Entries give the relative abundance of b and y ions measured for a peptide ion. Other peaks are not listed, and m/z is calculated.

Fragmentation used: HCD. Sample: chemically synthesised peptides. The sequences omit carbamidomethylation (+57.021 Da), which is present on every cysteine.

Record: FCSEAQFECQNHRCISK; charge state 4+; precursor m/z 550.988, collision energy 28
739.835 : 10000 y11++, 666.301 : 5898 y10++, 601.779 : 4099 y9++, 839.383 : 2800 y13++, 308.106 : 1700 b2, 803.864 : 1600 y12++
631.949 : 1300 y15+++, 685.293 : 1300 y16+++, 685.614 : 1300 b16+++, 493.559 : 1000 y11+++, 723.277 : 1000 b6, 147.113 : 900 y1
524.181 : 900 b4, 595.218 : 800 b5, 559.924 : 400 y13+++, 903.904 : 400 y14++, 521.764 : 300 y8++, 536.245 : 300 y12+++
234.145 : 200 y2, 401.522 : 200 y9+++, 444.536 : 200 y10+++, 507.260 : 200 y4

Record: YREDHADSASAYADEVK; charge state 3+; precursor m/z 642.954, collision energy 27
444.186 : 10000 b7++, 882.420 : 6499 y8, 487.702 : 6401 b8++, 351.154 : 5601 b5++, 523.220 : 4299 b9++, 724.351 : 4299 y6
566.736 : 3899 b10++, 386.672 : 3301 b6++, 795.388 : 3201 y7, 1040.490 : 2700 y10, 602.255 : 2500 b11++, 841.340 : 2300 b15++
776.819 : 2200 b14++, 246.181 : 2100 y2, 701.300 : 2100 b5, 561.288 : 2000 y5, 1155.516 : 1899 y11, 953.457 : 1801 y9
147.113 : 1600 y1, 683.787 : 1300 b12++, 564.241 : 1100 b4, 490.251 : 900 y4, 719.305 : 900 b13++, 375.224 : 700 y3
1045.433 : 600 b9, 772.337 : 500 b6, 887.364 : 500 b7, 1226.554 : 500 y12, 362.679 : 400 y6++, 890.874 : 400 b16++
1203.503 : 400 b11, 449.214 : 300 b3, 320.172 : 200 b2, 441.714 : 200 y8++, 682.310 : 200 y13++

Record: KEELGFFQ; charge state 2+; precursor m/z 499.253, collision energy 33
147.076 : 10000 y1, 704.361 : 5400 b6, 294.145 : 4099 y2, 851.430 : 1700 b7, 557.293 : 1200 b5, 258.145 : 700 b2
387.187 : 600 b3, 500.271 : 600 b4

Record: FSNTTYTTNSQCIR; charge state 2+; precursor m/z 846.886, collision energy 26
1142.526 : 10000 y9, 979.463 : 9800 y8, 1243.574 : 6899 y10, 878.415 : 4700 y7, 777.367 : 2500 y6, 450.198 : 2400 b4
1344.621 : 2300 y11, 175.119 : 1801 y1, 349.151 : 1700 b3, 663.324 : 1700 y5, 448.234 : 1600 y3, 551.246 : 1300 b5
235.108 : 1000 b2, 288.203 : 800 y2, 714.309 : 800 b6, 576.292 : 700 y4, 815.357 : 600 b7, 729.836 : 500 y12++
571.767 : 400 y9++, 1458.664 : 400 y12

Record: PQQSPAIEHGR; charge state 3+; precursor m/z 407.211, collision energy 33
498.242 : 10000 y4, 369.199 : 8901 y3, 441.209 : 5400 b4, 611.326 : 5200 y5, 779.416 : 4700 y7, 226.119 : 4199 b2
232.140 : 3799 y2, 682.363 : 3201 y6, 390.212 : 3101 y7++, 609.299 : 2700 b6, 175.119 : 2400 y1, 354.177 : 2200 b3
185.103 : 1899 y3++, 866.448 : 1801 y8, 306.167 : 1000 y5++, 433.728 : 800 y8++, 538.262 : 500 b5, 341.685 : 400 y6++
249.625 : 300 y4++, 722.383 : 100 b7